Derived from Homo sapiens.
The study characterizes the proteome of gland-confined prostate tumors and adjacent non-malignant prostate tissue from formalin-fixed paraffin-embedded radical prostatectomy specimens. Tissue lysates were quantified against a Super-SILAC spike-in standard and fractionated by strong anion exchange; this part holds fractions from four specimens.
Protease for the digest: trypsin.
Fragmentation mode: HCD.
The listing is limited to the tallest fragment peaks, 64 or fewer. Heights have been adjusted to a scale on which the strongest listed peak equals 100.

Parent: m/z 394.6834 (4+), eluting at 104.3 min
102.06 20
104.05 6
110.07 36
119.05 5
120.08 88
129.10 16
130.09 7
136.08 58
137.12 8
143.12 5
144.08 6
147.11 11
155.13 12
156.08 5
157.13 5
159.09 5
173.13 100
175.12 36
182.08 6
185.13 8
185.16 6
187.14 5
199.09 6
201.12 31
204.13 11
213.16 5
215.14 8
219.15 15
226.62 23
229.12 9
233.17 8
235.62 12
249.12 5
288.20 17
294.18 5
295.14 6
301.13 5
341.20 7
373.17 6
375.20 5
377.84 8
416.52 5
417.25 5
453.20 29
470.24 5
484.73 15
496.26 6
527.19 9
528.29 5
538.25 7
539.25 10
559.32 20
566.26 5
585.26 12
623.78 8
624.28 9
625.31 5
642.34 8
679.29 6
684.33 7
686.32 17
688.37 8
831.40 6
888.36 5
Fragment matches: 147.11 (y1 +K) | 204.13 (y2 +G) | 341.20 (y3 +H) | 470.24 (y4 +E) | 235.62 (y4²⁺) | 585.26 (y5 +D) | 684.33 (y6 +V) | 831.40 (y7 +F) | 484.73 (y8²⁺ +H) | 566.26 (y9²⁺ +Y) | 377.84 (y9³⁺) | 623.78 (y10²⁺ +N(deam)) | 201.12 (b2 +SL) | 129.10 (y1-H2O) | 130.09 (y1-NH3) | 226.62 (y4-H2O²⁺) | 679.29 (y11-H2O²⁺) | 173.13 (a2) | 301.13 (internal-YH) | 102.06 (immonium E) | 110.07 (immonium H) | 120.08 (immonium F) | 136.08 (immonium Y) | 624.28 (y10²⁺+i)
Rank 1: SLEN(deam)YHFVDEHGK
How sure: 99%
Competing matches: none
Chemical formula: C70H98N18O24
Calculated mass: 1574.7001 Da
Backbone bonds with an ion: 11 of 12
Protein's organism: Homo sapiens